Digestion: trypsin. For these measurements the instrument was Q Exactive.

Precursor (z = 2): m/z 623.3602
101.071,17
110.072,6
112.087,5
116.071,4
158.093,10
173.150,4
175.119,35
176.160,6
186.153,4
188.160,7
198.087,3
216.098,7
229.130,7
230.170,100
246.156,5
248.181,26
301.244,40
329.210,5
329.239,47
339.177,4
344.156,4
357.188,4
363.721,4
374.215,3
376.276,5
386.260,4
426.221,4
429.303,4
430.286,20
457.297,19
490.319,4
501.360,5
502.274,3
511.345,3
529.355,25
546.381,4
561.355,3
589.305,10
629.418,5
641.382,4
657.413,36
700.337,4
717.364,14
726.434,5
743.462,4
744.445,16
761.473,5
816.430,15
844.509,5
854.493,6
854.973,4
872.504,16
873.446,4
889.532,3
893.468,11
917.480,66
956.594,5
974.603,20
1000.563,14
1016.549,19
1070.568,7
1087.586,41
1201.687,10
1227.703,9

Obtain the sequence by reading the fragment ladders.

Precursor m/z = 623.3602, charge = 2+, neutral mass = 1244.706 Da.

The y series goes from the C-terminus, and its starting value is water plus a proton (19.018):
y1 175.119: +156.101 = R
y2 246.156: +71.037 = A
y3 374.215: +128.059 = Q
y4 502.274: +128.059 = Q
y5 589.305: +87.031 = S
y6 717.364: +128.059 = Q
y7 816.430: +99.066 = V
y8 917.480: +101.050 = T
From the last y ion to the whole peptide (MH+): 328.23 = V with the terminal +229.16

b series | from N-terminus | start H+ (1.007):
b1 329.239: +328.232 = V with the terminal +229.16
b2 430.286: +101.047 = T
b3 529.355: +99.069 = V
b4 657.413: +128.058 = Q
b5 744.445: +87.032 = S
b6 872.504: +128.059 = Q
b7 1000.563: +128.059 = Q
Difference between MH+ less water and the last b ion: 227.14 = tentatively A + R, or L/I + N, or Q + V, order unknown

[TMT6plex]-VTVQSQQAR is the matched peptide, and its calculated mass is 1244.704 Da.

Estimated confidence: 99%
Peak labels: 101.071 = imm. Q | 112.087 = imm. R-17 | 158.093 = y(1)-17 | 175.119 = y(1) | 198.087 = internal QS-18 | 216.098 = internal QS | 229.130 = y(2)-17 | 230.170 = cleaved tag | 246.156 = y(2) | 301.244 = a(1) | 329.239 = b(1) | 344.156 = internal QSQ | 357.188 = y(3)-17 | 374.215 = y(3) | 430.286 = b(2) | 501.360 = a(3) | 502.274 = y(4) | 511.345 = b(3)-18 | 529.355 = b(3) | 589.305 = y(5) | 629.418 = a(4) | 657.413 = b(4) | 700.337 = y(6)-17 | 717.364 = y(6) | 726.434 = b(5)-18 | 744.445 = b(5) | 816.430 = y(7) | 844.509 = a(6) | 854.493 = b(6)-18 | 872.504 = b(6) | 917.480 = y(8) | 1000.563 = b(7)